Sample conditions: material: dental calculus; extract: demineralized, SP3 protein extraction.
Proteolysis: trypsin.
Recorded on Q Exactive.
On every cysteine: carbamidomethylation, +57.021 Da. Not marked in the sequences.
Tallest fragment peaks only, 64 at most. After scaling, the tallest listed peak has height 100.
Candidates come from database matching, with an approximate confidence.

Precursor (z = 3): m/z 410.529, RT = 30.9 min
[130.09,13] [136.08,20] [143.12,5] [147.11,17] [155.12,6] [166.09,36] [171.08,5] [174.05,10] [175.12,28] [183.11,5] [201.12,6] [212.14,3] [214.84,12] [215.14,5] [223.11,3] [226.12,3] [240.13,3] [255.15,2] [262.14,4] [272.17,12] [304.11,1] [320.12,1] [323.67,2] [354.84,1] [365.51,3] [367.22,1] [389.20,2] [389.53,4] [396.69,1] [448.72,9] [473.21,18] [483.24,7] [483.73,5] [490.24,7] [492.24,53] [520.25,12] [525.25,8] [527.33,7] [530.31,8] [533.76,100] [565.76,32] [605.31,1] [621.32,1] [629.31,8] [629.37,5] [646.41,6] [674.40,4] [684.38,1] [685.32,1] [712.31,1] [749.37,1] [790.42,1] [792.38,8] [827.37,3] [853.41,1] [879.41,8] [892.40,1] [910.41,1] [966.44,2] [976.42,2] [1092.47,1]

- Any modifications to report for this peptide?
  Yes. To report: oxidation on M2 and dioxidation on W7.

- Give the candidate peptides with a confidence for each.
  - VM[Oxidation]SSYRW[Dioxidation]PR, highly likely, 90%

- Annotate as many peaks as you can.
  136.08 is imm(Y); 175.12 is y1+; 183.11 is b2-CH4SO+; 255.15 is y2-NH3+; 272.17 is y2+; 323.67 is y4++; 389.20 is precursor-CH4SO+++; 396.69 is y5-NH3++; 448.72 is y6++; 473.21 is y3-NH3+; 483.24 is y7-H2O++; 490.24 is y3+; 492.24 is y7++; 533.76 is y8-CH4SO++; 565.76 is y8++; 629.31 is y4-NH3+; 792.38 is y5-NH3+; 879.41 is y6-NH3+; 966.44 is y7-NH3+

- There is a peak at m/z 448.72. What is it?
  mz=448.72; ion=y6++; description=the last 6 residues (SYRWPR), charge 2+

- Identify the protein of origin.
  Pancreatic alpha-amylase (AMY2A, P04746), residues 353 to 361; the same sequence is also encoded elsewhere (other genes: 2).